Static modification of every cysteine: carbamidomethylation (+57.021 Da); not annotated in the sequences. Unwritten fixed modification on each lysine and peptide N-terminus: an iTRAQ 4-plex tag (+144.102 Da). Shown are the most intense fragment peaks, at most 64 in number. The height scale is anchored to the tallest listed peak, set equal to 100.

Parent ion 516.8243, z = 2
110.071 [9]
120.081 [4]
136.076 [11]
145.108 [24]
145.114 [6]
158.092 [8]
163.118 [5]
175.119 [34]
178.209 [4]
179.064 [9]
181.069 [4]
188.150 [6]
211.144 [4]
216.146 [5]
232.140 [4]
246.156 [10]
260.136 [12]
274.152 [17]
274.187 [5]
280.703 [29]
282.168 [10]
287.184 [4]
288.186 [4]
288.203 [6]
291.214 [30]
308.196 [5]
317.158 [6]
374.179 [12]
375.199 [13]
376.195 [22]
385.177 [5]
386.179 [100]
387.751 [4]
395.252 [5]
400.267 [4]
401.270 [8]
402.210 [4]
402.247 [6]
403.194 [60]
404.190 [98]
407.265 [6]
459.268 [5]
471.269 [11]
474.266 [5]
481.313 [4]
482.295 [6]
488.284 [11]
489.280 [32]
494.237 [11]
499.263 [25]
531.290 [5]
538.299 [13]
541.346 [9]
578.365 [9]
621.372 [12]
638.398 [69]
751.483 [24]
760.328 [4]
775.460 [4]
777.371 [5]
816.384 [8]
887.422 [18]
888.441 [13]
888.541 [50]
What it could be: {"HLPPLVGR": "firm"}
Modified residues: only the fixed ones
Matched intensity: 21%
Backbone bonds with an ion: 5 of 7
From protein: Sideroflexin-3 (Sfxn3, Q91V61)
Protein positions: 170-177
Taxon: Mus musculus
Order not shown by the fragments: P4-V6
Matched peaks: y6+ 638.398 | y1+ 175.119 | y7+ 751.483 | intact tag 145.108 | y6-NH3+ 621.372 | b1+ 282.168 | imm(H) 110.071 | y5+ 541.346 | y1-NH3+ 158.092 | b2+ 395.252 | y2+ 232.140

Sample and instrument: The sample was sourced from Mus musculus. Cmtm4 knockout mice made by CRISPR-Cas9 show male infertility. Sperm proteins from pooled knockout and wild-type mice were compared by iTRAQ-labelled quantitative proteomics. Recorded for this sample: material: sperm; itraq mix: Cmtm4 knockout and wild type. The digestion used trypsin. The instrument in this experiment was Q Exactive.